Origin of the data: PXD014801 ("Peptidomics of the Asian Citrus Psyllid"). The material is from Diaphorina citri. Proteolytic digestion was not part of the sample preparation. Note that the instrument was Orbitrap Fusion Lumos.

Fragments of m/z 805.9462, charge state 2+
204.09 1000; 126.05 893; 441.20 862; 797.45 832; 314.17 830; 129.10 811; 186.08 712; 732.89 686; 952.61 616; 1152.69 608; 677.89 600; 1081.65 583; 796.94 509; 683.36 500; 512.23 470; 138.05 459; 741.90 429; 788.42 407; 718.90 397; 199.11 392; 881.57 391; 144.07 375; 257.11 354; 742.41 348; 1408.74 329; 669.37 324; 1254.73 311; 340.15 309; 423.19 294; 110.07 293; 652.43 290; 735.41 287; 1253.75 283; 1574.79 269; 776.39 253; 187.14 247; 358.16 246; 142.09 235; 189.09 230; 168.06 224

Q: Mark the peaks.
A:
  652.43 y5+
  881.57 y7+ +TK
  952.61 y8+ +A
  1081.65 y9+ +E
  1152.69 y10+ +A
  1253.75 y11+ +T
  677.89 y12++ +T
  735.41 y13++ +D
  142.09 b1+ +(ac)-V
  257.11 b2+ +D
  358.16 b3+ +T
  683.36 b12++
  732.89 b13++ +V
  129.10 y1-H2O+
  669.37 y12-NH3++
  340.15 b3-H2O+
  441.20 b4-H2O+
  512.23 b5-H2O+
  796.94 prec-H2O++
  797.45 prec-NH3++
  110.07 H immonium

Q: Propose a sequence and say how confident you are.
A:
1. (ac)-VDTTAEATKRLHVK [0.99]

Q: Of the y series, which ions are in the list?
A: y5, y7, y8, y9, y10, y11, y12 and y13.

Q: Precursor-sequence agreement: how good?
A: Using the theoretical m/z of 805.9467, one obtains an error of -0.6 ppm.

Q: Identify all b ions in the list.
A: b1, b2, b3, b12 and b13.